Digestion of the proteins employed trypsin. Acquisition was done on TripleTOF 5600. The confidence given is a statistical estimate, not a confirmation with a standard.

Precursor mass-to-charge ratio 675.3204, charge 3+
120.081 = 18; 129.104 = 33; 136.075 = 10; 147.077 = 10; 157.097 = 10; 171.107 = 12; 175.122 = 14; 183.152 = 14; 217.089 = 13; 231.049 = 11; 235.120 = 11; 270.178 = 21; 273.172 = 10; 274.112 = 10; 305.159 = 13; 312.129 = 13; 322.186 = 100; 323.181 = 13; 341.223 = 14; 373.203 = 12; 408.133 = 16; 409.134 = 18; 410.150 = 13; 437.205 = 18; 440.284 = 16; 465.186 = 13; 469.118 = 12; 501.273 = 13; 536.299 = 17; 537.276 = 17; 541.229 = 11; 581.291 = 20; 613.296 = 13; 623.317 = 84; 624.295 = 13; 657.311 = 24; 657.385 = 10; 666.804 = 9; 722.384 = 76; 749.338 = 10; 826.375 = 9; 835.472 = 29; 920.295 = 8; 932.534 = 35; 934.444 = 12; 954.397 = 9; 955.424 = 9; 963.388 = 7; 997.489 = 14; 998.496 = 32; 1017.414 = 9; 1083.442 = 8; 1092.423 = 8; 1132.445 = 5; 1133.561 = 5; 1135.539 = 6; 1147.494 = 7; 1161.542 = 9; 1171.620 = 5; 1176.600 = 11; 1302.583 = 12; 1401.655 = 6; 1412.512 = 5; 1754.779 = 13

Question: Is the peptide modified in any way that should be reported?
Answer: Yes. To report: glutathionylation on C6.

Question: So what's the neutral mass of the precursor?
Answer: The calculation (m/z − 1.00728) × 3 returns 2022.939 Da.

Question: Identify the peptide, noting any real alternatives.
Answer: GVLAVC[Glutathione]DEPLVSVDFR
P(correct): 90%
Other contenders: none

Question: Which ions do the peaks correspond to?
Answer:
y1+: 175.122
y2+: 322.186
y5+: 623.317
y6+: 722.384
y7+: 835.472
y8+: 932.534
y10+: 1176.600
y13+: 1754.779
y14++: 934.444
b2+: 157.097
b3+: 270.178
b4+: 341.223
b5+: 440.284
b7+: 963.388
b8+: 1092.423
b10+: 1302.583
b11+: 1401.655
y2-NH3+: 305.159
a2+: 129.104
imm. F: 120.081

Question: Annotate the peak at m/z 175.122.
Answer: The peak at m/z 175.122 is the ion y1+, which here means the last residue (R), charge 1+.

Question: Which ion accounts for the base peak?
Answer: Identity of m/z 322.186: y2+ - the last 2 residues (FR), charge 1+.

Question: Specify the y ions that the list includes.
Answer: y1, y2, y5, y6, y7, y8, y10, y13 and y14.